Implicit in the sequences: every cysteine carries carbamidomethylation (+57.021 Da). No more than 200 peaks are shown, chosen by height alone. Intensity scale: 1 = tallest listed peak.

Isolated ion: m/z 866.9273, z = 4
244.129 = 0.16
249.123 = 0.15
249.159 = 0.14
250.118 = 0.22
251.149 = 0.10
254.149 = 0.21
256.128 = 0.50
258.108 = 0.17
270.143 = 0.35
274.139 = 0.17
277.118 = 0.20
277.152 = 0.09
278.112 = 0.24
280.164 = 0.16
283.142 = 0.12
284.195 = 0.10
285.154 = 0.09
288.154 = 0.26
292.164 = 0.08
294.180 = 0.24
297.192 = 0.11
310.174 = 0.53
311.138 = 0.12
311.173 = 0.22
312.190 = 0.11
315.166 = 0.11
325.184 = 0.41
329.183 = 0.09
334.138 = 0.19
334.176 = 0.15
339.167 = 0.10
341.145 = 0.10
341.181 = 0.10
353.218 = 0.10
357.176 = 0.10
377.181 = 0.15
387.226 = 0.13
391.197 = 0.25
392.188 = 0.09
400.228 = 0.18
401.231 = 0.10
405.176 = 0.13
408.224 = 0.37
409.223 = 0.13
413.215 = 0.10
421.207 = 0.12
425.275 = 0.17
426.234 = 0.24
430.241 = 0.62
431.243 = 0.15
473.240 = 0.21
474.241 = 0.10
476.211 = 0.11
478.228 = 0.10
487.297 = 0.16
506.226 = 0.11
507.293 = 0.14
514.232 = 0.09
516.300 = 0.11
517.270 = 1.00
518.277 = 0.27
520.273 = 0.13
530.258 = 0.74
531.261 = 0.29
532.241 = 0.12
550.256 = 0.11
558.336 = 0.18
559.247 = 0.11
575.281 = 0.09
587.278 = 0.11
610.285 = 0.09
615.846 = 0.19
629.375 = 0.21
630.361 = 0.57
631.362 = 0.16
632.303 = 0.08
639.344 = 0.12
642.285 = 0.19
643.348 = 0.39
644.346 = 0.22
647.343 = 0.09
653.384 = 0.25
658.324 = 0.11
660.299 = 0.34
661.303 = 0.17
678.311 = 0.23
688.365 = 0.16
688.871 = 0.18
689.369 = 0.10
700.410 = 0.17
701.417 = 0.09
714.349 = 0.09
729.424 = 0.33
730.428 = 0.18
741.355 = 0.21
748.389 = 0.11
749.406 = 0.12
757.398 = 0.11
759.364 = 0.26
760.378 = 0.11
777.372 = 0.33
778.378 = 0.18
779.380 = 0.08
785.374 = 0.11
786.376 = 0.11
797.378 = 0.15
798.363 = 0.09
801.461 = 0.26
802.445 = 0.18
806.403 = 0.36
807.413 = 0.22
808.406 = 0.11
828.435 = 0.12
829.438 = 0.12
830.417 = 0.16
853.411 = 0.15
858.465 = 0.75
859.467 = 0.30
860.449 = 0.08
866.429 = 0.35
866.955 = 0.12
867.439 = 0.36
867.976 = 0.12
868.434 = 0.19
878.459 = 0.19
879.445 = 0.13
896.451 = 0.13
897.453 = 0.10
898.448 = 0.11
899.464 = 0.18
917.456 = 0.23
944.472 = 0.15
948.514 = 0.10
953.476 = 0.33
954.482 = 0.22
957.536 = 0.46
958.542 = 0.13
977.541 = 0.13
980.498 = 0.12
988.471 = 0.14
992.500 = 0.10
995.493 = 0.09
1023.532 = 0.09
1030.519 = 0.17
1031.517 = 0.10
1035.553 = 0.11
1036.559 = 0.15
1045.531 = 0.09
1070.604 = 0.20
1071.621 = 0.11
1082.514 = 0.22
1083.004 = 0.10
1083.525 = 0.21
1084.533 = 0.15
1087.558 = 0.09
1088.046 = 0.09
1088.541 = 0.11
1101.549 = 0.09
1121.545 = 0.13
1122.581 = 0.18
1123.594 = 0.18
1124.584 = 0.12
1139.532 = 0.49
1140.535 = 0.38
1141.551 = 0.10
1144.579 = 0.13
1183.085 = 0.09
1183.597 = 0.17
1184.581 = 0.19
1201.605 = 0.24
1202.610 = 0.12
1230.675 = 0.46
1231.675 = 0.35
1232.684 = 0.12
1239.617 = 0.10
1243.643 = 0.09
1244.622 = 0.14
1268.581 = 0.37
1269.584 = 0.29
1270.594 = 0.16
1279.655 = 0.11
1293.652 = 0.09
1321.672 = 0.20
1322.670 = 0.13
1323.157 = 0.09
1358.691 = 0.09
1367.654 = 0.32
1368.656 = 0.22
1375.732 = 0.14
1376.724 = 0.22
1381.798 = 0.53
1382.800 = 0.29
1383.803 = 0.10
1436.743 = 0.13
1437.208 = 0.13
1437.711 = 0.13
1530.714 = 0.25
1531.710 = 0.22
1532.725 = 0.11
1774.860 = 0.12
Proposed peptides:
#1 TTAFEGAVPNITVNYIDKYVEGEFYLGYYK [99%]
Modified residues: none
Theoretical neutral mass: 3463.6864 Da
Mass error: -1.8 ppm
Explained intensity: 35%
Bond coverage: 18 of 29
Taxon: Nitrospira moscoviensis
Order not fixed by the main ion series: T1-A3, G6-A7, P9-N10, T12-K18, Y29-K30
Peak assignments: b3-H2O (256.128) | int. EGA (258.108) | b3 (274.139) | y2-H2O (292.164) | y2 (310.174) | int. VPN (311.173) | int. TVN (315.166) | int. PNI (325.184) | int. NIT (329.183) | int. FEG (334.138) | int. YLG (334.176) | int. EGAV (357.176) | int. VNY (377.181) | int. NYI (391.197) | int. AFEG (405.176) | b4 (421.207) | int. PNIT (426.234) | y3 (473.240) | y3 iso1 (474.241) | int. TVNY (478.228) | int. NYID (506.226) | int. YIDK (520.273) | y4 (530.258) | y4 iso1 (531.261) | b5-H2O (532.241) | b5 (550.256) | int. PNITVN (639.344) | y5 (643.348) | y5 iso1 (644.346) | b7-H2O (660.299) | b7-H2O iso1 (661.303) | b7 (678.311) | b8-H2O (759.364) | b8 (777.372) | b8 iso1 (778.378) | b8 iso2 (779.380) | y6 (806.403) | y6 iso1 (807.413) | y7 (953.476) | y7 iso1 (954.482) | b10 (988.471) | y8 (1082.514) | y8 iso1 (1083.525) | y8 iso2 (1084.533) | b11 (1101.549) | y9-H2O (1121.545) | y9 (1139.532) | y9 iso1 (1140.535) | b22-H2O^2+ (1183.085) | b22-NH3^2+ (1183.597) | b12-H2O (1184.581) | y10 (1268.581) | y10 iso1 (1269.584) | y10 iso2 (1270.594) | y11 (1367.654) | y11 iso1 (1368.656) | y12 (1530.714) | y12 iso1 (1531.710) | y12 iso2 (1532.725)

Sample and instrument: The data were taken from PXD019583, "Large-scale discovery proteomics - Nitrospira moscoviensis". The sample derives from Nitrospira moscoviensis. Recorded for this sample: run type: fraction series; strain: M-1; genome: NZ_CP011801.1; material: cells; medium: NOB mineral salts medium with nitrite; setting: membrane bioreactor, steady state; extract: soluble protein fraction, high pH reversed-phase fractionated; fraction: high pH fraction 8. Digestion of the proteins employed trypsin. Acquisition instrument: Q Exactive.